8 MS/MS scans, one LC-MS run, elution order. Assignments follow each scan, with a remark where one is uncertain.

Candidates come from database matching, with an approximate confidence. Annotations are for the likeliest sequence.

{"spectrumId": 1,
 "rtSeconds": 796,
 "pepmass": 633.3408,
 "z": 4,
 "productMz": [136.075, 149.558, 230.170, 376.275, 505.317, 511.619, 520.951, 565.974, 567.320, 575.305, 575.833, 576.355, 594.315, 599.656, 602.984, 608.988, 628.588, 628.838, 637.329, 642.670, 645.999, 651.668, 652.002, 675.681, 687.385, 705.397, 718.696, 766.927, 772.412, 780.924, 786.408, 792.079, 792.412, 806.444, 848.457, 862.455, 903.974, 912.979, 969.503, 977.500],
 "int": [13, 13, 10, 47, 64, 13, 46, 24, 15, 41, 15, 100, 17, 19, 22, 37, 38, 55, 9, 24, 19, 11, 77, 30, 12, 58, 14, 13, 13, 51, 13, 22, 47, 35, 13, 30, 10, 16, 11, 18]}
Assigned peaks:
376.275,y1
505.317,y2
576.355,y3
705.397,y4
806.444,y5
969.503,y6
575.833,b5^2
780.924,b9^2
520.951,b9^3
862.455,b10^2
575.305,b10^3
912.979,b11^2
608.988,b11^3
977.500,b12^2
652.002,b12^3
675.681,b13^3
718.696,b14^3
687.385,y4-H2O
567.320,b5-NH3^2
772.412,b9-NH3^2
903.974,b11-H2O^2
628.588,precursor-H2O^4
628.838,precursor-NH3^4
136.075,immonium Y
230.170,tag ion
Interpretation: [TMT6plex]-DREYK[TMT6plex]PPSEYTEAEK[TMT6plex] as its M+1 isotope
How sure: confident, 99%

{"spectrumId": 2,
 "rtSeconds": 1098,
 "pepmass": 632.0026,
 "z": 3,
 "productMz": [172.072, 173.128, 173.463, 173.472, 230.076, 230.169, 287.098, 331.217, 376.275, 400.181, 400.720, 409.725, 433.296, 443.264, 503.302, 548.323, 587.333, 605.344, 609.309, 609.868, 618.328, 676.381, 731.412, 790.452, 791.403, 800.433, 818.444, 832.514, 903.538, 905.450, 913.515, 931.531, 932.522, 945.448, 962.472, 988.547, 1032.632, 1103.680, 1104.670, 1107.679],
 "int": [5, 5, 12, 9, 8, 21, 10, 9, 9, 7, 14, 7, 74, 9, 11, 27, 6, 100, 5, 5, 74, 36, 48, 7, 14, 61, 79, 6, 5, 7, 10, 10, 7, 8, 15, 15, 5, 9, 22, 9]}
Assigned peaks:
376.275,y1
433.296,y2
548.323,y3
605.344,y4
676.381,y5
791.403,y6
905.450,y7
962.472,y8
331.217,b1
503.302,b3
618.328,b4
731.412,b5
818.444,b6
931.531,b7
988.547,b8
587.333,y4-H2O
945.448,y8-NH3
800.433,b6-H2O
913.515,b7-H2O
790.452,a6
903.538,a7
172.072,internal GN
230.076,internal ND
287.098,internal GND
400.181,internal LGND
230.169,tag ion
Interpretation: [TMT6plex]-TTADLSLGNDAGDGK[TMT6plex] as its M+1 isotope
How sure: confident, 99%

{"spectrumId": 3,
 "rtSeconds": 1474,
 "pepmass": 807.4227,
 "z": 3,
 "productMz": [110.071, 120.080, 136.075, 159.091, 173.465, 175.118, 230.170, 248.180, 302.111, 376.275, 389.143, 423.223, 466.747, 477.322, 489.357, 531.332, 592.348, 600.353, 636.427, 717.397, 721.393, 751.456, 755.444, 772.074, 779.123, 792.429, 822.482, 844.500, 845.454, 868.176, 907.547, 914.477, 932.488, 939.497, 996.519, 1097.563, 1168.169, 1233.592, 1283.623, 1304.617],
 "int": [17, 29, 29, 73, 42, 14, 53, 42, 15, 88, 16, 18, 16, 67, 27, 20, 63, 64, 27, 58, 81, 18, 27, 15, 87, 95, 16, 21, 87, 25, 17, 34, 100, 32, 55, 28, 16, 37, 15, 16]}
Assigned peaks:
376.275,y1
489.357,y2
636.427,y3
751.456,y4
822.482,y5
600.353,b4
907.547,b7
120.080,immonium F
230.170,tag ion
Interpretation: [TMT6plex]-TPATPPIN[Deamidated]ASSSDEADFIK[TMT6plex]
How sure: likely, 75%

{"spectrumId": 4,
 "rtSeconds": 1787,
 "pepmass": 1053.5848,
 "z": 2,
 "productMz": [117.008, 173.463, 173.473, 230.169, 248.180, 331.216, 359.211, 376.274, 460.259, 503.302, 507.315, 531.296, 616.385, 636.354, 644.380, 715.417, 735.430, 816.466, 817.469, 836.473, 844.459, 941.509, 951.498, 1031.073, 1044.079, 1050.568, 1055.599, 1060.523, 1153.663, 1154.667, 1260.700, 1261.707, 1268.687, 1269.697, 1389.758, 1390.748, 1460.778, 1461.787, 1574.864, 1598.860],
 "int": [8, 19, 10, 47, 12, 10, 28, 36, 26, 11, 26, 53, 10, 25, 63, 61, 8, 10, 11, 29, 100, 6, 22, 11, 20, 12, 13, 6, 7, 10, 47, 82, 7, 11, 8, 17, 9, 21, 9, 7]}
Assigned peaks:
376.274,y1
507.315,y2
636.354,y3
735.430,y4
836.473,y5
951.498,y6
1050.568,y7
1260.700,y9
1460.778,y11
359.211,b1
460.259,b2
531.296,b3
644.380,b4
715.417,b5
844.459,b6
941.509,b7
1153.663,b9
1268.687,b10
331.216,a1
503.302,a3
616.385,a4
816.466,a6
230.169,tag ion
817.469,a6 M+1
1154.667,b9 M+1
1261.707,y9 M+1
1269.697,b10 M+1
1461.787,y11 M+1
Interpretation: [TMT6plex]-ETALAEPLVDTVEMK[TMT6plex] as its M+2 isotope
How sure: confident, 99%

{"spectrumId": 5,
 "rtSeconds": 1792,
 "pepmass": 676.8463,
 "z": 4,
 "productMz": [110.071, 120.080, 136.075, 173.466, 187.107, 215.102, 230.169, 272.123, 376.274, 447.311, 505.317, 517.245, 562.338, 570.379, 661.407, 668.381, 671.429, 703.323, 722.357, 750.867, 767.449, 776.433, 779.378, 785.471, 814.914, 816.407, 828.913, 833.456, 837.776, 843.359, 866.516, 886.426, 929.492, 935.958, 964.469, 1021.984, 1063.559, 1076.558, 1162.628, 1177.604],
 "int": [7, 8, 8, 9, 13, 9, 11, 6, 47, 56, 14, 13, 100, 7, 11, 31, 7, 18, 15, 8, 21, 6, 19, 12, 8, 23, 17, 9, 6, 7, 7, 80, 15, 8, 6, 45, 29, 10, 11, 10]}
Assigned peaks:
376.274,y1
447.311,y2
562.338,y3
661.407,y4
776.433,y5
833.456,y6
517.245,b3
703.323,b4
816.407,b5
929.492,b6
1076.558,b7
1177.604,b8
722.357,b10^2
750.867,b11^2
779.378,b12^2
828.913,b13^2
886.426,b14^2
935.958,b15^2
964.469,b16^2
1021.984,b17^2
187.107,internal VD-CO
215.102,internal VD
272.123,internal GVD
110.071,immonium H
120.080,immonium F
230.169,tag ion
Interpretation: [TMT6plex]-DGDWILFTHEGGVDVGDVDAK[TMT6plex] as its M+1 isotope
How sure: confident, 99%

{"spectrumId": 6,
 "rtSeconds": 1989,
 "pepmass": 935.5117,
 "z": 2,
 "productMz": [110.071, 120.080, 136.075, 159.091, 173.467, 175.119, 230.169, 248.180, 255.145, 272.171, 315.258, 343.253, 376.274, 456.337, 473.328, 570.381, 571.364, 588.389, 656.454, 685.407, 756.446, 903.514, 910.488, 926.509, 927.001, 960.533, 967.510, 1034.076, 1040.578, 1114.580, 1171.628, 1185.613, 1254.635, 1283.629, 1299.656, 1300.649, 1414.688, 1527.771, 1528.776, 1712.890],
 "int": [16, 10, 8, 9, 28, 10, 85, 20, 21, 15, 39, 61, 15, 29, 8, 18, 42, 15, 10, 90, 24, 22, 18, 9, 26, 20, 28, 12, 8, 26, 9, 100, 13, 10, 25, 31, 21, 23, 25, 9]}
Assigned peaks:
175.119,y1
272.171,y2
910.488,y9
967.510,y10
1114.580,y11
1185.613,y12
1300.649,y13
1414.688,y14
1527.771,y15
343.253,b1
456.337,b2
570.381,b3
685.407,b4
756.446,b5
903.514,b6
960.533,b7
1171.628,b10
255.145,y2-NH3
315.258,a1
926.509,precursor-H2O^2
927.001,precursor-NH3^2
120.080,immonium F
159.091,immonium W
230.169,tag ion
1528.776,y15 M+1
Interpretation: [TMT6plex]-ILNN[Deamidated]AFGPGGWGLAPR
How sure: likely, 75%
Also possible: [TMT6plex]-ILN[Deamidated]NAFGPGGWGLAPR (unlikely, 25%)

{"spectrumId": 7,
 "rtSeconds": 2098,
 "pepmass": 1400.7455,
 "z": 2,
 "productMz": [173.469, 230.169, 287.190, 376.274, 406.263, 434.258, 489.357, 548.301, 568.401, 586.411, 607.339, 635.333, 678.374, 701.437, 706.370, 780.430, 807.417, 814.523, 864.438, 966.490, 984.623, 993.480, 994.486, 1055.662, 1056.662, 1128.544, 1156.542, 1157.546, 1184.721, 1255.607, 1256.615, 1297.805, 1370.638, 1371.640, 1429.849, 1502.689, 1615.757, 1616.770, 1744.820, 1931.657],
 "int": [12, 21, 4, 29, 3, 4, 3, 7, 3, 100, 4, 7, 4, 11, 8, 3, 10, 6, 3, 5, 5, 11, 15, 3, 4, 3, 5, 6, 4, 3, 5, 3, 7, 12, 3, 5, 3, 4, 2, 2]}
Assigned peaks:
376.274,y1
489.357,y2
586.411,y3
701.437,y4
814.523,y5
984.623,y7
1055.662,y8
287.190,b1
434.258,b2
548.301,b3
635.333,b4
706.370,b5
807.417,b6
864.438,b7
993.480,b8
1156.542,b9
1255.607,b10
1370.638,b11
568.401,y3-H2O
406.263,a2
607.339,a4
678.374,a5
1128.544,a9
230.169,tag ion
994.486,b8 M+1
1056.662,y8 M+1
1157.546,b9 M+1
1256.615,b10 M+1
1371.640,b11 M+1
Interpretation: [TMT6plex]-GFNSATGEYVDMIQAGILDPLK[TMT6plex] as its M+3 isotope
How sure: likely, 65%
Also possible: [TMT6plex]-GFNSATGEYVDMIQ[Deamidated]AGILDPLK[TMT6plex] as its M+2 isotope (unlikely, 35%)

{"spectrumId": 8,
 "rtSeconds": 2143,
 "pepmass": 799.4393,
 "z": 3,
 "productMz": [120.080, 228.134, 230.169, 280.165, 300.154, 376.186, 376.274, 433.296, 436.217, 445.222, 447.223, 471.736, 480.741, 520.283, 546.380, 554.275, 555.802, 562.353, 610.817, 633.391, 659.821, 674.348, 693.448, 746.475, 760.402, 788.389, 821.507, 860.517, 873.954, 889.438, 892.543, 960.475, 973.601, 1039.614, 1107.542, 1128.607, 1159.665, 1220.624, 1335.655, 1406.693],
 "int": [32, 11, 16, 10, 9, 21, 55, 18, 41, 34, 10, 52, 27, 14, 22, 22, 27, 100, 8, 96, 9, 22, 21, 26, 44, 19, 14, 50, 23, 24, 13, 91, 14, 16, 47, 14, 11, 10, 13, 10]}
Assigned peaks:
376.274,y1
674.348,b5
788.389,b6
889.438,b7
960.475,b8
1107.542,b9
1220.624,b10
1335.655,b11
1406.693,b12
300.154,internal LDA
376.186,internal FLD
447.223,internal AFLD
120.080,immonium F
230.169,tag ion
Interpretation: [TMT6plex]-AGQGMNTAFLDALNLAW[Oxidation]K[TMT6plex] as its M+1 isotope
How sure: probable, 85%

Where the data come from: The material is from Thermochaetoides thermophila. Recorded for this sample: strain: CGMCC 3.17990; material: mycelium; medium: CCM medium; time: 3 days growth; temperature: 30, 50 and 55 °C mixed in one TMT set; fraction: 7. Proteins were cut into peptides with trypsin. Recorded with HCD fragmentation (instrument: Q Exactive Plus).